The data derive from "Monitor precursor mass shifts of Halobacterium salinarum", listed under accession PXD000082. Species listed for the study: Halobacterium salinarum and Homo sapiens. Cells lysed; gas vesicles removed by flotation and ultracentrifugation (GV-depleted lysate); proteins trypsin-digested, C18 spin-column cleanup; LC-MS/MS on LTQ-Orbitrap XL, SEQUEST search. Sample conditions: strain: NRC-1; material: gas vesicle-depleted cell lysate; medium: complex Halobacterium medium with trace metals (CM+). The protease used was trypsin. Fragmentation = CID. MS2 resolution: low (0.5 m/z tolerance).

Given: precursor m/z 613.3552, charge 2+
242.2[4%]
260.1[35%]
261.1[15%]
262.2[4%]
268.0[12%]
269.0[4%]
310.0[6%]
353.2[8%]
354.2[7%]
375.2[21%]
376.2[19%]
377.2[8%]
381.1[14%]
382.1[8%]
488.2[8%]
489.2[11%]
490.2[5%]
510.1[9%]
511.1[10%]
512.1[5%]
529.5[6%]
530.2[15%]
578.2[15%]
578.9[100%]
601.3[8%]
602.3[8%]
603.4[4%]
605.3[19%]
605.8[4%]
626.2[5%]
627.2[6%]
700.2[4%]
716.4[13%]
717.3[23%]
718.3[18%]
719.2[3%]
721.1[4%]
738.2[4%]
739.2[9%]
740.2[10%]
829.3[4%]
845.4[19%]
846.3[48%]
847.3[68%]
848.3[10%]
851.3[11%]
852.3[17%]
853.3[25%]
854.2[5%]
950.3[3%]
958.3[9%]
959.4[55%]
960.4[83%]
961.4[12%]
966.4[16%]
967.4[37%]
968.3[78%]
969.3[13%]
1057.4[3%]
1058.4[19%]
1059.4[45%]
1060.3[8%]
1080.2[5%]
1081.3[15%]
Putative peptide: APVLEDLIDLK
How sure: 0.99
Modified residues: none
Molecular formula: C56H96N12O18
Calculated mass: 1224.6966 Da
Mass error: -0.6 ppm
Protein's organism: Halobacterium salinarum
Observed mass: 1224.696 Da
Termini: one end was not made by the enzyme
Residues the ladder does not order: A1-P2, L10-K11
Peak labels:
242.2[4%] = y2-18
260.1[35%] = y2
261.1[15%] = n/a
262.2[4%] = n/a
268.0[12%] = b3
269.0[4%] = n/a
310.0[6%] = n/a
353.2[8%] = a4
354.2[7%] = n/a
375.2[21%] = y3
376.2[19%] = n/a
377.2[8%] = n/a
381.1[14%] = b4
382.1[8%] = n/a
488.2[8%] = y4
489.2[11%] = n/a
490.2[5%] = n/a
510.1[9%] = b5
511.1[10%] = n/a
512.1[5%] = n/a
529.5[6%] = n/a
530.2[15%] = n/a
578.2[15%] = n/a
578.9[100%] = n/a
601.3[8%] = y5
602.3[8%] = n/a
603.4[4%] = n/a
605.3[19%] = n/a
605.8[4%] = n/a
626.2[5%] = n/a
627.2[6%] = n/a
700.2[4%] = n/a
716.4[13%] = y6
717.3[23%] = n/a
718.3[18%] = n/a
719.2[3%] = n/a
721.1[4%] = n/a
738.2[4%] = b7
739.2[9%] = n/a
740.2[10%] = n/a
829.3[4%] = n/a
845.4[19%] = y7
846.3[48%] = n/a
847.3[68%] = n/a
848.3[10%] = n/a
851.3[11%] = b8
852.3[17%] = n/a
853.3[25%] = n/a
854.2[5%] = n/a
950.3[3%] = n/a
958.3[9%] = y8
959.4[55%] = n/a
960.4[83%] = n/a
961.4[12%] = n/a
966.4[16%] = b9
967.4[37%] = n/a
968.3[78%] = n/a
969.3[13%] = n/a
1057.4[3%] = y9
1058.4[19%] = n/a
1059.4[45%] = n/a
1060.3[8%] = n/a
1080.2[5%] = n/a
1081.3[15%] = n/a